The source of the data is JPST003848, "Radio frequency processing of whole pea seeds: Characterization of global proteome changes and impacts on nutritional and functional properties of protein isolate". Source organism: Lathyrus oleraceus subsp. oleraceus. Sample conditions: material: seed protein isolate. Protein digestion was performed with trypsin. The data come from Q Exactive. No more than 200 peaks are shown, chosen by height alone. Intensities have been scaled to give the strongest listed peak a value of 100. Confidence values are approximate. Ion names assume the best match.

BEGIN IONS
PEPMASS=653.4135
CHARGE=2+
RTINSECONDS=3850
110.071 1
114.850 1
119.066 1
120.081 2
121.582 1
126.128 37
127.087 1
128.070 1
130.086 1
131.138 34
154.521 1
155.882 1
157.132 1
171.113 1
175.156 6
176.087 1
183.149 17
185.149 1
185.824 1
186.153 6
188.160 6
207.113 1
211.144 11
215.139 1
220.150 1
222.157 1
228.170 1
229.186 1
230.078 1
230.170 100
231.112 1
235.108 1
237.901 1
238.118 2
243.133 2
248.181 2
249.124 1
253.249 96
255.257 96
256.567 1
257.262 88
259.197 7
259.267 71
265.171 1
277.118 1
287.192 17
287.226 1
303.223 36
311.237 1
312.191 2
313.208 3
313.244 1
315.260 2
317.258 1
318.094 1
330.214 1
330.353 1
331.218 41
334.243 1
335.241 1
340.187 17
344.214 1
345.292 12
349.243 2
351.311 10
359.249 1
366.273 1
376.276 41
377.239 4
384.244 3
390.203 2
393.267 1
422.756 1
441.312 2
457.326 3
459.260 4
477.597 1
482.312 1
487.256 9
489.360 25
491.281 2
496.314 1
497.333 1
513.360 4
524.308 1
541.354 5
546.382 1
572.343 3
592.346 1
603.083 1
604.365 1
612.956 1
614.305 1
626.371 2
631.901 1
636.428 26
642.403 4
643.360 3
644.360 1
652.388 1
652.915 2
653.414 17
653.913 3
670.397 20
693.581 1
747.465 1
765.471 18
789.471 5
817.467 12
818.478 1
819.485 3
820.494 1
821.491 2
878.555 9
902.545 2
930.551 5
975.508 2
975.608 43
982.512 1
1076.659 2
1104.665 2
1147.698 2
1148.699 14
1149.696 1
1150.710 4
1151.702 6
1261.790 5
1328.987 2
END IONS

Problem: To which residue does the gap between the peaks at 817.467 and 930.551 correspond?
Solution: gap=113.084; residue=leucine or isoleucine (L/I); residue mass=113.084

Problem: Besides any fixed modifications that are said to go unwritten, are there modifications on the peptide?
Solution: The answer is yes: a TMT 6/10/11-plex tag on the N-terminus and a TMT 6/10/11-plex tag on K7.

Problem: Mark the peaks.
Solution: 120.081 -> imm F, 126.128 -> reporter ion, 131.138 -> reporter ion, 230.170 -> intact tag, 303.223 -> a1, 331.218 -> b1, 340.187 -> internal-PLE, 359.249 -> y1-NH3, 376.276 -> y1, 390.203 -> internal-LEF, 487.256 -> internal-PLEF, 489.360 -> y2, 513.360 -> a3, 541.354 -> b3, 636.428 -> y3, 642.403 -> a4, 653.414 -> precursor^2, 653.913 -> precursor^2 13C, 670.397 -> b4, 747.465 -> y4-H2O, 765.471 -> y4, 789.471 -> a5, 817.467 -> b5, 878.555 -> y5, 930.551 -> b6, 975.608 -> y6

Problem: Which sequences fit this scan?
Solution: (tmt)-TPLEFLK(tmt) (prob. 0.99)